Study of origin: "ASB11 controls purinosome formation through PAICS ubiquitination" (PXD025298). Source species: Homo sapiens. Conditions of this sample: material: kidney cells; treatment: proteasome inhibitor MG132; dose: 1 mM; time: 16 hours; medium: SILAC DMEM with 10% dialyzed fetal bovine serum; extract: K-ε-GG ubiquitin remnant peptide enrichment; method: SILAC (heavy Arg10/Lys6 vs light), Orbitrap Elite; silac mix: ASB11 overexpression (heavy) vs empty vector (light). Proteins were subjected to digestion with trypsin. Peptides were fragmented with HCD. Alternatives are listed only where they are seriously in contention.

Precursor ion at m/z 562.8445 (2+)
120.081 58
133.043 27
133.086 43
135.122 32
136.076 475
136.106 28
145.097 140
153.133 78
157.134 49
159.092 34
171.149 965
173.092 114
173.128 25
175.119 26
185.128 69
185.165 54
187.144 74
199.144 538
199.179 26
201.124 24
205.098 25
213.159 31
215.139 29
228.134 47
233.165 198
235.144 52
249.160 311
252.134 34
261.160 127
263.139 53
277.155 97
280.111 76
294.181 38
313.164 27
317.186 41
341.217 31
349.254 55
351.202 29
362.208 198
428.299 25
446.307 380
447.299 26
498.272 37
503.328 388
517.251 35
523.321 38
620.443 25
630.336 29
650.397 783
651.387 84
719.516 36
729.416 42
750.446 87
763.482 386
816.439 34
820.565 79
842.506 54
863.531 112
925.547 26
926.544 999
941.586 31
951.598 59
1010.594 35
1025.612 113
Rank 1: VVYIFGPPVK(+6.02)
Chance of being right: 99%
Matched intensity: 78%
Backbone bonds with an ion: 8 of 9
Residues whose order the peaks leave open: P8-V9
Ions assigned: y8 (926.544), a2 (171.149), y6 (650.397), b2 (199.144), immonium Y (136.076), y5 (503.328), y7 (763.482), y4 (446.307), internal-YI-CO (249.160), internal-IF-CO (233.165), b3 (362.208), internal-IF (261.160), y9 (1025.612), internal-YI (277.155), y1 (153.133), immonium F (120.081), y3 (349.254), internal-VY (263.139), internal-VY-CO (235.144), y6-NH3(2+) (317.186), internal-PPV (294.181), internal-GPP (252.134), y1-H2O (135.122), internal-GPPV (351.202), y1-NH3 (136.106), y4-H2O (428.299), internal-FG (205.098)